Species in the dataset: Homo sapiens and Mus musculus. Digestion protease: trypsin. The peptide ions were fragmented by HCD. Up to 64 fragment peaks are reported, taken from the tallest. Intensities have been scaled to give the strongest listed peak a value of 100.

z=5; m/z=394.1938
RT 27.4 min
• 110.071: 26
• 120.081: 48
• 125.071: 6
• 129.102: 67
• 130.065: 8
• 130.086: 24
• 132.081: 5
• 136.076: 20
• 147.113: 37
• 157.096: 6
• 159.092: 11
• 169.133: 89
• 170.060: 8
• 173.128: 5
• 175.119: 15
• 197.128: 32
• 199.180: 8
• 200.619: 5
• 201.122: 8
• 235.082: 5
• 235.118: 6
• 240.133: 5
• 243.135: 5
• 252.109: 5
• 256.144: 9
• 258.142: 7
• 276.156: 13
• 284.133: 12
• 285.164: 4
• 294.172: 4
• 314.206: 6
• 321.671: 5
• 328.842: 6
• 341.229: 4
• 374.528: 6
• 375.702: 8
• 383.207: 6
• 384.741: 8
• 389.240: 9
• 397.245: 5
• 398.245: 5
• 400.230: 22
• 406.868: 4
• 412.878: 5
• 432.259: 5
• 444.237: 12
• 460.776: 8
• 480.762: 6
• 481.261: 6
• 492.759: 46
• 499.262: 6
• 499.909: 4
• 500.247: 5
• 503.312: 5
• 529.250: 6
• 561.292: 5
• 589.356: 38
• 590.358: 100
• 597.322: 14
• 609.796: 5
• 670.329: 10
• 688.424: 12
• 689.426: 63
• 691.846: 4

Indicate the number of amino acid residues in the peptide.
Its length is 16 residues.

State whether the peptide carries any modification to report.
No, nothing to report.

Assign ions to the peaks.
175.119 = y1, 130.086 = y3^3, 294.172 = y5^2, 375.702 = y6^2, 444.237 = y7^2, 492.759 = y8^2, 328.842 = y8^3, 561.292 = y9^2, 374.528 = y9^3, 691.846 = y11^2, 499.909 = y12^3, 383.207 = b3, 609.796 = y10-NH3^2, 256.144 = a2, 110.071 = imm H, 120.081 = imm F, 136.076 = imm Y, 159.092 = imm W, 500.247 = y12^3 13C

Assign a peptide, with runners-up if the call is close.
PWVSDFNHPHYQAGRR
Probability: 0.99

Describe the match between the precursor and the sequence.
-1.0 ppm, based on a calculated m/z of 394.1942.

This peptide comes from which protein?
Cytosolic non-specific dipeptidase (Cndp2, Q9D1A2, Mus musculus), residues 384 to 399.